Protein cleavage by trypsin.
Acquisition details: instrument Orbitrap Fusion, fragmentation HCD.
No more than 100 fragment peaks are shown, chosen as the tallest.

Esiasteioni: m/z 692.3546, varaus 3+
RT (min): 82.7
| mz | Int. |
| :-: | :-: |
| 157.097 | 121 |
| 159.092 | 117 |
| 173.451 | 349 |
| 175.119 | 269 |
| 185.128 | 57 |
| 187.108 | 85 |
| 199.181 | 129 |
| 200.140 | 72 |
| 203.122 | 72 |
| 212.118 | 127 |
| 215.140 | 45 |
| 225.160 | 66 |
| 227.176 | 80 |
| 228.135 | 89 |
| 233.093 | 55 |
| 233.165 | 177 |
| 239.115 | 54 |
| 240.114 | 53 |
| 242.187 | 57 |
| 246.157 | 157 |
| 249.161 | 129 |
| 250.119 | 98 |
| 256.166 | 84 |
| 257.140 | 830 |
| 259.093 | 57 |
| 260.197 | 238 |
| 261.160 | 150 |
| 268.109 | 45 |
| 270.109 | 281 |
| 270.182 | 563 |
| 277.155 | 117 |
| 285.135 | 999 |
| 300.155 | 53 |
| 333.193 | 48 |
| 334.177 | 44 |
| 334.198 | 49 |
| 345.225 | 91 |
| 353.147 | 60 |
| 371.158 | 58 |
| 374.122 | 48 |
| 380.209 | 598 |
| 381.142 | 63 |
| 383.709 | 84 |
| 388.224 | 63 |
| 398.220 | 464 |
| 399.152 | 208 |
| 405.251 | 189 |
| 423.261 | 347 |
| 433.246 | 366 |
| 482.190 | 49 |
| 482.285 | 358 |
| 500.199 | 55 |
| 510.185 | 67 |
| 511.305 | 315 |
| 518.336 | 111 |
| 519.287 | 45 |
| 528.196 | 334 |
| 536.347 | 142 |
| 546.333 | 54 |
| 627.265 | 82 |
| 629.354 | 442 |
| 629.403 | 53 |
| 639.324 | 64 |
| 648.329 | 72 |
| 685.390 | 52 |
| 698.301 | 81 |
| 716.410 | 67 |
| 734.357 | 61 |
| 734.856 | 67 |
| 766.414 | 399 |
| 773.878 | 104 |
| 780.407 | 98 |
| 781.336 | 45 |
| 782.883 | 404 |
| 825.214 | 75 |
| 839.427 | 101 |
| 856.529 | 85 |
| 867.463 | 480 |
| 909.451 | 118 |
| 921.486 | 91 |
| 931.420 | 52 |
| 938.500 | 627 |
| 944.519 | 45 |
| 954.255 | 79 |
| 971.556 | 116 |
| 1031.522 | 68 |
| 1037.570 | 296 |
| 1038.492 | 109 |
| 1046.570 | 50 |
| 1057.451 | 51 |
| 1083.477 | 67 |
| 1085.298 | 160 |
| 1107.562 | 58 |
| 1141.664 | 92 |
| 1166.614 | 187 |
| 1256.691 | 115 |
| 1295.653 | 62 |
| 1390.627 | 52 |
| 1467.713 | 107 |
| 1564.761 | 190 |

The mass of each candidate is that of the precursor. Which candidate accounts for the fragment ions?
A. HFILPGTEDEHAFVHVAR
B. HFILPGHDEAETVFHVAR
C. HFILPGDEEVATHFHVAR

Choose C, HFILPGDEEVATHFHVAR. Matches (b and y ions) = 15 for A, 14 for B and 26 for C.

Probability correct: 0.99
Fragment assignments: 175.119: y1; 246.157: y2; 345.225: y3; 482.285: y4; 629.354: y5; 766.414: y6; 383.709: y6 2+; 867.463: y7; 938.500: y8; 1037.570: y9; 519.287: y9 2+; 1166.614: y10; 1295.653: y11; 648.329: y11 2+; 1467.713: y13; 734.357: y13 2+; 1564.761: y14; 782.883: y14 2+; 839.427: y15 2+; 285.135: b2; 398.220: b3; 511.305: b4; 333.193: b6 2+; 780.407: b7; 909.451: b8; 1038.492: b9; 639.324: y11-H2O 2+; 773.878: y14-H2O 2+; 380.209: b3-H2O; 257.140: a2; 199.181: int. IL-CO; 227.176: int. IL; 233.165: int. FI-CO; 239.115: int. TH; 259.093: int. EE; 261.160: int. FI; 270.109: int. PGD; 300.155: int. EVA; 374.122: int. DEE; 399.152: int. PGDE; 528.196: int. PGDEE; 627.265: int. PGDEEV; 734.856: y13 2+ isotope